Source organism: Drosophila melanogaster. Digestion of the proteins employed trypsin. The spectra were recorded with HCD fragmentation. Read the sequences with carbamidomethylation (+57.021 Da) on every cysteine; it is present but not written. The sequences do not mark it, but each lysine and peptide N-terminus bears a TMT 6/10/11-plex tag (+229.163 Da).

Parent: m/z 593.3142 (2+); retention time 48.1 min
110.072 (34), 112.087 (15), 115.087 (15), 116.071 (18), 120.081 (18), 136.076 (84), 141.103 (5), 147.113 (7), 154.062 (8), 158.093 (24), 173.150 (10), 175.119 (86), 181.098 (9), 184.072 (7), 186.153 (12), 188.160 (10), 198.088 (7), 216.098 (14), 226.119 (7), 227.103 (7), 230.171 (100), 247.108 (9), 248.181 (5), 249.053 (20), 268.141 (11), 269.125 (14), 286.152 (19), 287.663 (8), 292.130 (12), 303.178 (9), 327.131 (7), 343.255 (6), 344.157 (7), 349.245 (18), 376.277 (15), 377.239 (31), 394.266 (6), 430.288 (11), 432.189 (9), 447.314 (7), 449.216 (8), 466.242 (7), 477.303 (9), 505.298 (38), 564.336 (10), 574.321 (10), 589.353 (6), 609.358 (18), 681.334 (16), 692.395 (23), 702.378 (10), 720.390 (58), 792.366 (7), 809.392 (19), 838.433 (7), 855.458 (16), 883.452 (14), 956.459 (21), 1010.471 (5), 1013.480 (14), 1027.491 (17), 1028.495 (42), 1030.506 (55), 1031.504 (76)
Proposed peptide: FQSQYQR
Confidence in the match: firm
Mass error: -0.2 ppm
Bonds covered: 5 of 6
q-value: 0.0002
From protein: Bonus, isoform C (bon, A0A0B4KGE5)
Residues: 639-645
Organism: Drosophila melanogaster
Measured neutral mass: 1184.614 Da
Fragment assignments:
y1: 175.12
y2: 303.18
y3: 466.24
y5: 681.33
y6: 809.39
b1: 377.24
b2: 505.30
b4: 720.39
b5: 883.45
y1-NH3: 158.09
y2-NH3: 286.15
y3-NH3: 449.22
y6-NH3: 792.37
b3-H2O: 574.32
b4-H2O: 702.38
a1: 349.25
a2: 477.30
a3: 564.34
a4: 692.40
a5: 855.46
internal QS-H2O: 198.09
internal QS: 216.10
internal QY: 292.13
internal QSQ: 344.16
imm. R-NH3: 112.09
imm. F: 120.08
imm. Y: 136.08
intact tag: 230.17